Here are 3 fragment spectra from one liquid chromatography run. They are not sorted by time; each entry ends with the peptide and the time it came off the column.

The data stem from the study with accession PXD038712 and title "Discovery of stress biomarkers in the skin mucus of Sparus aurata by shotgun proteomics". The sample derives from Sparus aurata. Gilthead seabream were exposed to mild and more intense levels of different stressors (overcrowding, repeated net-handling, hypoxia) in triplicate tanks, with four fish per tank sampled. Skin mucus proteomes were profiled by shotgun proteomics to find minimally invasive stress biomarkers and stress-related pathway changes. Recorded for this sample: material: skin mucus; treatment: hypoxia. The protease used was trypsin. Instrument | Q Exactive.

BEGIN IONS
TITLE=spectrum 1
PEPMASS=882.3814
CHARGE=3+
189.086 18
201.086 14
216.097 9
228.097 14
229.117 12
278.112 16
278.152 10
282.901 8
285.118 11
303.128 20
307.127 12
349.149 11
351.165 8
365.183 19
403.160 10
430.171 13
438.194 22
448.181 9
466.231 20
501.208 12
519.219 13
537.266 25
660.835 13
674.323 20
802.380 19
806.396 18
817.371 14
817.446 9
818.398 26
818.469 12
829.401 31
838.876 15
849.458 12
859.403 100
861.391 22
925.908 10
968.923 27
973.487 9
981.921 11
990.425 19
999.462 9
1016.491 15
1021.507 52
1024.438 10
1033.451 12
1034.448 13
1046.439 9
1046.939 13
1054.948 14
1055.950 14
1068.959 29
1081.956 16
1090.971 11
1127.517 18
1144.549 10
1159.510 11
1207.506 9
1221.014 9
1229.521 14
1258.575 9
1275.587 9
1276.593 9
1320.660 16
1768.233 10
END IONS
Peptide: STGGYAESESGESGAMQR[+0.9840]GGAHATSMK (very likely)
What each peak is: 189.086 b(2), 201.086 internal-AE, 216.097 internal-TGG, 228.097 b(3)-H2O, 278.112 internal-GGY, 278.152 y(2), 285.118 b(4)-H2O, 303.128 b(4), 349.149 internal-GGYA, 365.183 y(3), 448.181 b(5)-H2O, 466.231 y(4), 519.219 b(6)-H2O, 537.266 y(5), 674.323 y(6), 802.380 y(8), 838.876 y(17)++, 859.403 y(9), 981.921 y(20)-NH3++, 990.425 y(20)++, 999.462 y(10)-NH3, 1016.491 y(10), 1046.439 y(21)-NH3++, 1046.939 y(21)-NH3++ iso1, 1081.956 y(22)-NH3++, 1127.517 y(11)-NH3, 1144.549 y(11), 1258.575 y(12)-NH3, 1275.587 y(12), 1276.593 y(12) iso1
Retention time: 36.5 min

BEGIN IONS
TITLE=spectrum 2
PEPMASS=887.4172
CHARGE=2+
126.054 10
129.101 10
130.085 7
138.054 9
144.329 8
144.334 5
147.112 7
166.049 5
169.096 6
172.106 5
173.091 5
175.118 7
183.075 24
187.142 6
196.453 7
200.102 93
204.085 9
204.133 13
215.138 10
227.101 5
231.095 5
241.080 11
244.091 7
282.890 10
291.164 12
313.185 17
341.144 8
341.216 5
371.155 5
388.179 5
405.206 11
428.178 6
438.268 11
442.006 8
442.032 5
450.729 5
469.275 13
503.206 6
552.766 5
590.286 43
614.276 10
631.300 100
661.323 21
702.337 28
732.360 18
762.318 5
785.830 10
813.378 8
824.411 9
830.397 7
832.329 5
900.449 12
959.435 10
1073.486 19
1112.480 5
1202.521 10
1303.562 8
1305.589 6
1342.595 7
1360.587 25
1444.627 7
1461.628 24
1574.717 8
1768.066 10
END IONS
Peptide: AQLTGTENEQAPENSGK (near certain)
What each peak is: 129.101 y(1)-H2O, 130.085 y(1)-NH3, 147.112 y(1), 169.096 internal-AP, 172.106 a(2), 183.075 b(2)-NH3, 187.142 internal-LT-CO, 200.102 b(2), 204.133 y(2), 215.138 internal-LT, 227.101 internal-PE, 231.095 internal-TE, 244.091 internal-EN, 291.164 y(3), 313.185 b(3), 341.144 internal-PEN, 388.179 y(4)-NH3, 405.206 y(4), 428.178 internal-PENS, 614.276 y(6)-NH3, 631.300 y(6), 702.337 y(7), 830.397 y(8), 959.435 y(9), 1073.486 y(10), 1202.521 y(11), 1303.562 y(12), 1360.587 y(13), 1461.628 y(14), 1574.717 y(15)
Retention time: 23.2 min

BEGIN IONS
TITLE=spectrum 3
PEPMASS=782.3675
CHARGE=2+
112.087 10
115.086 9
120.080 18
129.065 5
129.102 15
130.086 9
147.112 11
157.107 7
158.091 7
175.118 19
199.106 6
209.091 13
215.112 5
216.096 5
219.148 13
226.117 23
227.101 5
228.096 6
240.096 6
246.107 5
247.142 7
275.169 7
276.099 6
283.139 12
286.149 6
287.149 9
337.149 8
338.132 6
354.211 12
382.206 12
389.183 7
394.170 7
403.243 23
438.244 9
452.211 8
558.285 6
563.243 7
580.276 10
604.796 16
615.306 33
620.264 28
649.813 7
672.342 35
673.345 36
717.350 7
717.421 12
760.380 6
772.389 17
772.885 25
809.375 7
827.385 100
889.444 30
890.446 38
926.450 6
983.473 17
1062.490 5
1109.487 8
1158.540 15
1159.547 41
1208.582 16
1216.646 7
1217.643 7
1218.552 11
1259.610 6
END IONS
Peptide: EPEPQGVPDGPGEGAK (near certain)
What each peak is: 129.102 y(1)-H2O, 130.086 y(1)-NH3, 147.112 y(1), 199.106 a(2), 209.091 b(2)-H2O, 227.101 b(2), 275.169 y(3), 283.139 internal-PQG, 338.132 b(3)-H2O, 382.206 internal-PQGV, 452.211 internal-PEPQ, 558.285 y(6), 563.243 b(5)-H2O, 604.796 y(13)++, 615.306 y(7), 620.264 b(6)-H2O, 809.375 y(9)-H2O, 827.385 y(9), 926.450 y(10), 983.473 y(11), 1208.582 y(13)
Retention time: 35.6 min